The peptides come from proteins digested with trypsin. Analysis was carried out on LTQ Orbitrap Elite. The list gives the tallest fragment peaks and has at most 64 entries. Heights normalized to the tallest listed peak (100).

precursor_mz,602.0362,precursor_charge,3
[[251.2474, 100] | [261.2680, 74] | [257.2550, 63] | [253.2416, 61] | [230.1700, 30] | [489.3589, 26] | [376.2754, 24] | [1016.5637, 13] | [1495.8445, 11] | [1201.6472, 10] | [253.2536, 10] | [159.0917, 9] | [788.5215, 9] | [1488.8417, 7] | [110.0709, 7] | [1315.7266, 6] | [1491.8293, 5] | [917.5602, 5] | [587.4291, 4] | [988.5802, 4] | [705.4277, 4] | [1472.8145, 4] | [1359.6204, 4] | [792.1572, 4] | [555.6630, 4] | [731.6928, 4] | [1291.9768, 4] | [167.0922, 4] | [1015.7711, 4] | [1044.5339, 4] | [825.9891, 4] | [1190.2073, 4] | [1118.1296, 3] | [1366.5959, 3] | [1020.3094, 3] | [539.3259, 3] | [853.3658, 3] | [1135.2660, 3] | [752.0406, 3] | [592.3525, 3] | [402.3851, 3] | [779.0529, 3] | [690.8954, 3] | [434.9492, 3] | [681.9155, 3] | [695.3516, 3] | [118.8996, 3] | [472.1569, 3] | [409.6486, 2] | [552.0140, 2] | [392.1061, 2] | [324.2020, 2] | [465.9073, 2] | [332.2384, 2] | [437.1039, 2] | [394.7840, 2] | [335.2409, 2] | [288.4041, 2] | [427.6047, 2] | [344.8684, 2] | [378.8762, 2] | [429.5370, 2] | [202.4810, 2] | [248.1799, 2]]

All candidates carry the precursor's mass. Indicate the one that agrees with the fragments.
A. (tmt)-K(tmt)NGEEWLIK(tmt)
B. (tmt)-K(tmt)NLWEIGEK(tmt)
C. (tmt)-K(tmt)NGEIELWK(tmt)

Answer: A, (tmt)-K(tmt)NGEEWLIK(tmt). Looking at matched b and y ions, we get 7 for A, 2 for B and 3 for C.

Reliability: 98%
Assignments: Imm-W = 159.0917, tag ion = 230.1700, y1+ = 376.2754, y2+ = 489.3589, b1+ = 587.4291, y4+ = 788.5215, y5+ = 917.5602, a5+ = 988.5802, b5+ = 1016.5637, b7+ = 1315.7266